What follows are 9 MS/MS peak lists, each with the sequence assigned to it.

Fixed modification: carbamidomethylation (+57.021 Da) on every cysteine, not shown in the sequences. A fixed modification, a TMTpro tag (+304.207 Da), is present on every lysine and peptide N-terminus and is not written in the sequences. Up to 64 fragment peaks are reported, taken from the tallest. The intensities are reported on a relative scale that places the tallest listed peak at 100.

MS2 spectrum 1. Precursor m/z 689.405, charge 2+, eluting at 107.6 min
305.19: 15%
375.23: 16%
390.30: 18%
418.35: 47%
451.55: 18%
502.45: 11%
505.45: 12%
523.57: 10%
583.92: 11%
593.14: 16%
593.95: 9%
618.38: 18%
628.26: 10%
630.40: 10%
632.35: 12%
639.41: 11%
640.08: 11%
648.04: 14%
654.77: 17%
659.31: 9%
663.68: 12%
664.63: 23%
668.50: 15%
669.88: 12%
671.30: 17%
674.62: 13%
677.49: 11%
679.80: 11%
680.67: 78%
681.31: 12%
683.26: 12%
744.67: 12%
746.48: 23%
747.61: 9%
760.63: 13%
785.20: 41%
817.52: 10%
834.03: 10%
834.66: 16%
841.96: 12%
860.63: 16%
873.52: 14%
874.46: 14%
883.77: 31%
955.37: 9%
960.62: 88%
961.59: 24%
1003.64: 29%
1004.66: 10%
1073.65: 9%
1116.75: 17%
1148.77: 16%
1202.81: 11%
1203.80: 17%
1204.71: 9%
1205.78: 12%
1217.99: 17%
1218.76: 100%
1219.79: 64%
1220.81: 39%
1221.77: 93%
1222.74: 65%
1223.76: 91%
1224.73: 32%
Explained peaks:
mz,ion
375.23,y3 +LSR
632.35,y5 +QE
873.52,y7 +LQ
960.62,y8 +S
418.35,b1 +I
505.45,b2 +S
618.38,b3 +L
746.48,b4 +Q
1003.64,b6 +QE
1116.75,b7 +L
1203.80,b8 +S
390.30,a1
680.67,parent-18^2
747.61,b4 M+1
961.59,y8 M+1
1004.66,b6 M+1
1204.71,b8 M+1
Best hit: ISLQQELSR
Assignment confidence: secure
Next best: nothing close
Modified residues: only the fixed ones

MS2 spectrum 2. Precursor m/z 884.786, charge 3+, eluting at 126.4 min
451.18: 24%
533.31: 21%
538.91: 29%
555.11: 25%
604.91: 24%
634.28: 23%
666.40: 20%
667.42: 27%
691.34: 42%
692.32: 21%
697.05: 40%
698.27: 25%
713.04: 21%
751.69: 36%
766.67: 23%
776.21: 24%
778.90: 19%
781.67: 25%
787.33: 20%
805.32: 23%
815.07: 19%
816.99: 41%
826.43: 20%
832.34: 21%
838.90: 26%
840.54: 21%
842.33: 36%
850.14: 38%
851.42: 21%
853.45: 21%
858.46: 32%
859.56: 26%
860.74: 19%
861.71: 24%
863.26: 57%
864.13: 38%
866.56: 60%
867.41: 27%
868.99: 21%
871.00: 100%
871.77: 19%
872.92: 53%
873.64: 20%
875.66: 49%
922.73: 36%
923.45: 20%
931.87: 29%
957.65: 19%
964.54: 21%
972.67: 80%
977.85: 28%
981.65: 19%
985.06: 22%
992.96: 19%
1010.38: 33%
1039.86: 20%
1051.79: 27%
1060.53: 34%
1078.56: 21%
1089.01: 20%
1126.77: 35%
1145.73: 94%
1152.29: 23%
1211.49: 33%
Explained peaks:
mz,ion
533.31,y5
634.28,y6 +T
691.34,y7 +G
977.85,y19^2
667.42,b9^2
781.67,b11^2 +VE
816.99,b12^2 +A
931.87,b14^2 +ET
981.65,b15^2 +V
1010.38,b16^2 +G
1060.53,b17^2 +T
1089.01,b18^2 +G
1145.73,b19^2 +I
1211.49,b20^2 +M
972.67,b15-18^2
692.32,y7 M+1
Best hit: QEHAAYISEVEAETVGTGIMGR
Assignment confidence: secure
Next best: nothing close
Modified residues: only the fixed ones

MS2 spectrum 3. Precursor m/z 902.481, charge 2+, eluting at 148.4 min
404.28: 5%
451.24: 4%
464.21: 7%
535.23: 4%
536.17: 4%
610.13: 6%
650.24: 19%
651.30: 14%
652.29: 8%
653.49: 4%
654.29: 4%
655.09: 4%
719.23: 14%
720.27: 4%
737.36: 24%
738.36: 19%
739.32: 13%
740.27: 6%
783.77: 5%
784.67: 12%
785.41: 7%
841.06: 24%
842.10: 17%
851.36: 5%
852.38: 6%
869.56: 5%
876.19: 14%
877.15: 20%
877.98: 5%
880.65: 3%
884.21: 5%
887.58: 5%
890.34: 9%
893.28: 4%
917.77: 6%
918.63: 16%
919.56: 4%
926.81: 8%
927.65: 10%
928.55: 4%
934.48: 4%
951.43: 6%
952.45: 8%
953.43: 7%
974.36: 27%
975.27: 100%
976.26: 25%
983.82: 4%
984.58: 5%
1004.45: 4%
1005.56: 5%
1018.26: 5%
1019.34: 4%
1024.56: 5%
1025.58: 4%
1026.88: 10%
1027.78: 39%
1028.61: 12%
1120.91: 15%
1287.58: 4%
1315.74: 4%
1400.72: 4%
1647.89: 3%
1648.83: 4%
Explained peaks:
mz,ion
1027.78,y8
1287.58,y10 +FL
1400.72,y11 +L
404.28,b1 +V
1315.74,b8
1028.61,y8 M+1
Best hit: VLFLFEFDEQGR
Assignment confidence: probable
Next best: nothing close
Modified residues: only the fixed ones

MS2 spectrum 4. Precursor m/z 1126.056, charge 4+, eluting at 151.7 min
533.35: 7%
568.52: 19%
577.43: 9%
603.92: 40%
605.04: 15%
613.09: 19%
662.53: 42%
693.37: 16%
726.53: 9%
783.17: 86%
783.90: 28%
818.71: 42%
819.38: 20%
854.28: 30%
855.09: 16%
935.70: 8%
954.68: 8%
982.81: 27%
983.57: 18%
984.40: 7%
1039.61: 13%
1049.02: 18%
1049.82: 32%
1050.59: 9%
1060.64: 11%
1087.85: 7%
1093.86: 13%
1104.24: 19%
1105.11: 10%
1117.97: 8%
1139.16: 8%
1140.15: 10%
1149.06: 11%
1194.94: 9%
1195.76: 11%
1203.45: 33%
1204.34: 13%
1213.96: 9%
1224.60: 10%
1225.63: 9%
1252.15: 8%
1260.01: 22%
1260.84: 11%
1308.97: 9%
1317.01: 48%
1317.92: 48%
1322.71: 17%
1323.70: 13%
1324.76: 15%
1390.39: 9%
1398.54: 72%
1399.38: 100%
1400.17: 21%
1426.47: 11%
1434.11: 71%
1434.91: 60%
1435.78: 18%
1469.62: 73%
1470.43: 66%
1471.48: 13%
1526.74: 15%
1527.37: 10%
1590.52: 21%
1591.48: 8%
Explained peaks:
mz,ion
1139.16,y20^2
1203.45,y21^2 +Q
1260.01,y22^2 +L
1317.01,y23^2 +N
1398.54,y24^2 +Y
1434.11,y25^2 +A
1469.62,y26^2 +A
533.35,b2 +LD
693.37,b3 +C
1224.60,b8
662.53,b9^2 +V
1149.06,b18^2
1225.63,b8 M+1
Best hit: LDCPFDTAVQLAAYNLQAELGDYDLAEHSPELVSEFR
Assignment confidence: probable
Next best: nothing close
Modified residues: only the fixed ones

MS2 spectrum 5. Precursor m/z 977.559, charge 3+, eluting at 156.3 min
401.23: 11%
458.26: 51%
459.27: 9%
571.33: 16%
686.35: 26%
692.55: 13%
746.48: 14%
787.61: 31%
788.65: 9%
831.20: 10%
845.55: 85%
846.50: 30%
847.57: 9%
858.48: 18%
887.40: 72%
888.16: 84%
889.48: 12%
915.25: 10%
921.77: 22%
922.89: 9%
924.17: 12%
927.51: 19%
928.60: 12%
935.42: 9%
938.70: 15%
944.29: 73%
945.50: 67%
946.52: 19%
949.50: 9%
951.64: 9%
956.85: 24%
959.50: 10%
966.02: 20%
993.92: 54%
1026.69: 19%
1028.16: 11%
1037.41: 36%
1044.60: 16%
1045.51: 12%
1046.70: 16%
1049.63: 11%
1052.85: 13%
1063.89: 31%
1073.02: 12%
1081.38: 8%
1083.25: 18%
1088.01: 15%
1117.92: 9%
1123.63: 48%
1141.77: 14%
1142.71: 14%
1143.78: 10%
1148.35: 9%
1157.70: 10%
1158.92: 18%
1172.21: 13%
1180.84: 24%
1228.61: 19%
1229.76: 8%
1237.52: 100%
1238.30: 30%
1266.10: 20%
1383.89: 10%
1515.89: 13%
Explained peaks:
mz,ion
401.23,y3 +PER
458.26,y4 +G
571.33,y5 +L
686.35,y6 +D
787.61,y7 +T
858.48,y8 +A
945.50,y9 +S
1044.60,y10 +V
951.64,y17^2
746.48,b5
845.55,b6 +V
1383.89,b11
944.29,b15^2
993.92,b16^2 +V
1037.41,b17^2 +S
1123.63,b19^2 +AT
1180.84,b20^2 +D
1237.52,b21^2 +L
927.51,y9-18
1028.16,b17-18^2
1063.89,b18-18^2
831.20,y15^2 or b13^2
887.40,y16^2 or b14^2
1157.70,b9 or y11
459.27,y4 M+1
788.65,y7 M+1
846.50,b6 M+1
928.60,y9-18 M+1
946.52,y9 M+1
1045.51,y10 M+1
Best hit: VASALVPSQLIYNLIVSATDLGPER
Assignment confidence: secure
Next best: nothing close
Modified residues: only the fixed ones

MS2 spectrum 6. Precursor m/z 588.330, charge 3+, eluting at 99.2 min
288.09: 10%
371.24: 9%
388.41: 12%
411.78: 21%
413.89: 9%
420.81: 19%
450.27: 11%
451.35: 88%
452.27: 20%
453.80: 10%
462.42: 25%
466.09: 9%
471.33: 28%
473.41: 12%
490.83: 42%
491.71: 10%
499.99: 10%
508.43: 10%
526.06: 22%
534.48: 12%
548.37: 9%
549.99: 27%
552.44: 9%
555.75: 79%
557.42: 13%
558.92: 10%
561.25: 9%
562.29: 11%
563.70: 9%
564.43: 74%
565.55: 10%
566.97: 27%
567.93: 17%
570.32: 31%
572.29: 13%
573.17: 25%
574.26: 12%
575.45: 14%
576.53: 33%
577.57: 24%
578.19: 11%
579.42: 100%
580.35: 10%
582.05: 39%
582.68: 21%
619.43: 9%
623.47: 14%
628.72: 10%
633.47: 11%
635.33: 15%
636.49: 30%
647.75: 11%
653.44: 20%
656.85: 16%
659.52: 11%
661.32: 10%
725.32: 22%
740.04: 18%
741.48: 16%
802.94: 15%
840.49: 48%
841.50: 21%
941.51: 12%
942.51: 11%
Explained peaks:
mz,ion
451.35,y1 +K
579.42,y2 +Q
636.49,y3 +G
411.78,y5^2 +GE
741.48,b3 +CYL
840.49,b4 +V
941.51,b5 +T
471.33,b5^2
499.99,b6^2 +G
564.43,b7^2 +E
656.85,b9^2 +GQ
490.83,b6-18^2
462.42,y6^2 or b5-18^2
582.68,parent-18^3
452.27,y1 M+1
580.35,y2 M+1
841.50,b4 M+1
Best hit: CYLVTGEGQK
Assignment confidence: secure
Next best: nothing close
Modified residues: only the fixed ones

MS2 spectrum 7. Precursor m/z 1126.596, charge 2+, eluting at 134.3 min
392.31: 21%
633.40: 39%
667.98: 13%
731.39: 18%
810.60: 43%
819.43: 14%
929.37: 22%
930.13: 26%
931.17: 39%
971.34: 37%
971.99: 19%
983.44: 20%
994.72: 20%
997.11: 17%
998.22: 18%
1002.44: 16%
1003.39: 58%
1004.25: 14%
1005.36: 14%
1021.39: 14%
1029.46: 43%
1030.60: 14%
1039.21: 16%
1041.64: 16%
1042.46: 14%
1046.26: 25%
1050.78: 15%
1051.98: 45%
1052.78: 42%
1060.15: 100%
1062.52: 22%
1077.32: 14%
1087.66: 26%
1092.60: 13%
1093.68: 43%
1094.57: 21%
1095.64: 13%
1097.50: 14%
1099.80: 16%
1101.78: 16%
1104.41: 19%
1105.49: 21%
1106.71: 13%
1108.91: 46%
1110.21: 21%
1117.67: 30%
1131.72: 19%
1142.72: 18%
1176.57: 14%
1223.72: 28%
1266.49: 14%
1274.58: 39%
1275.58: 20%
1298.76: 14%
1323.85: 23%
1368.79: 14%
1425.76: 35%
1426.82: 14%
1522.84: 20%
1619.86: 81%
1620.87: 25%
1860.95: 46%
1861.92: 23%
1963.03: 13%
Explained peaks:
mz,ion
819.43,y7
1029.46,y9 +PI
1142.72,y10 +L
1368.79,y12 +PE
1425.76,y13 +G
1522.84,y14 +P
1619.86,y15 +P
810.60,y15^2
1860.95,y18 +PGS
931.17,y18^2
392.31,b1 +S
633.40,b4 +PGS
1223.72,b10
1963.03,b17
1092.60,b9-18
1117.67,parent-18^2
1030.60,y9 M+1
1426.82,y13 M+1
1620.87,y15 M+1
1861.92,y18 M+1
Best hit: SPGSPPGPELPIETALDDR
Assignment confidence: secure
Next best: nothing close
Modified residues: only the fixed ones

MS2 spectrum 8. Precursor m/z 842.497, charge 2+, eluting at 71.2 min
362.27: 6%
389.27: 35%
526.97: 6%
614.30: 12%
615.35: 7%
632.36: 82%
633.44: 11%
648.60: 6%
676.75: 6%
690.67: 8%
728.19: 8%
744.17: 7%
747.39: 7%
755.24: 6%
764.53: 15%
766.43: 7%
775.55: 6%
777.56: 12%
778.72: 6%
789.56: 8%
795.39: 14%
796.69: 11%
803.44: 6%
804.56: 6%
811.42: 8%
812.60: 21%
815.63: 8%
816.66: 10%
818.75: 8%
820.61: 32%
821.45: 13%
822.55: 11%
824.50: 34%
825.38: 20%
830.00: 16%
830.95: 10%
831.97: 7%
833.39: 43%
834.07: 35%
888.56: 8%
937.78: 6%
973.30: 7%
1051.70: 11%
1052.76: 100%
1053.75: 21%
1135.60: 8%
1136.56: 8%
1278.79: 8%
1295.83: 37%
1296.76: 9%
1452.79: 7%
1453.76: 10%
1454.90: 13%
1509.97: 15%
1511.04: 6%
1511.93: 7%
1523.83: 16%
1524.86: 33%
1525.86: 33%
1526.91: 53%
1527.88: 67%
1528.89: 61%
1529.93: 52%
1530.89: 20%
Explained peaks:
mz,ion
389.27,y3 +ITR
632.36,y5 +QD
747.39,y6 +D
1278.79,y8 +VK
937.78,b3 +TVK
1052.76,b4 +D
526.97,b4^2
1295.83,b6 +QD
648.60,b6^2
1509.97,b8 +IT
614.30,y5-18
833.39,parent-18^2
633.44,y5 M+1
1053.75,b4 M+1
1296.76,b6 M+1
1511.04,b8 M+1
Best hit: TVKDQDITR
Assignment confidence: secure
Next best: nothing close
Modified residues: only the fixed ones

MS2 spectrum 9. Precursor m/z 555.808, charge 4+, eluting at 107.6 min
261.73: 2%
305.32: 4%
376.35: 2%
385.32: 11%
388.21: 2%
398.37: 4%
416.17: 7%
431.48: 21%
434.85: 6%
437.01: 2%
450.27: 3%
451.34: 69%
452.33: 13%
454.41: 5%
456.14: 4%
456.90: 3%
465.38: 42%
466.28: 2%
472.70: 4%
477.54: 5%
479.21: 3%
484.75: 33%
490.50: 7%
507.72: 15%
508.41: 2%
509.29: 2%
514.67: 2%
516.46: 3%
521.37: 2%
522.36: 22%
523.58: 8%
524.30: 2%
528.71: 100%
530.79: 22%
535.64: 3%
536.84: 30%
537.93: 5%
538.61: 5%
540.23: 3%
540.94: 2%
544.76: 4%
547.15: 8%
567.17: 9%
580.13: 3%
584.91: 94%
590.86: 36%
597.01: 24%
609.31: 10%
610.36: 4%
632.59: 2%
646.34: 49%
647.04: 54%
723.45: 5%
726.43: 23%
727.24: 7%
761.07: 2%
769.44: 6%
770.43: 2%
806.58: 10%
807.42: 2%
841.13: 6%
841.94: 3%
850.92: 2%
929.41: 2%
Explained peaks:
mz,ion
451.34,y1 +K
522.36,y2 +A
609.31,y3 +S
769.44,y4 +C
385.32,y4^2
465.38,y5^2 +C
376.35,b1 +A
597.01,b8^2
646.34,b9^2 +V
726.43,b10^2 +C
806.58,b11^2 +C
452.33,y1 M+1
610.36,y3 M+1
770.43,y4 M+1
Best hit: AHEILPNLVCCSAK
Assignment confidence: secure
Next best: nothing close
Modified residues: only the fixed ones

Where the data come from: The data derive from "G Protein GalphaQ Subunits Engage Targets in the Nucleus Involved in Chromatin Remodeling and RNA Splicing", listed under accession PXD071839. Taxon: Homo sapiens. Proximity labeling screen to identify signaling partners of the G protein alpha subunit Galphaq in HEK293A cells using TurboID fused to wild-type or constitutively active (Q209L) Galphaq, with a plasma membrane-targeted TurboID-CaaX as a non-specific control, each in triplicate. Biotinylated proteins were captured by streptavidin and quantified by TMT10plex multiplexed LC-MS/MS. The sample: strain: HEK293A; material: cells; extract: streptavidin pulldown of biotinylated proteins; multiplexed conditions: Galphaq(Q209L)-TurboID, Galphaq(wild type)-TurboID, TurboID-CaaX control. Digest: trypsin. Precursors were fragmented using CID; instrument: Orbitrap Fusion. Fragment m/z values are accurate only to about 0.5.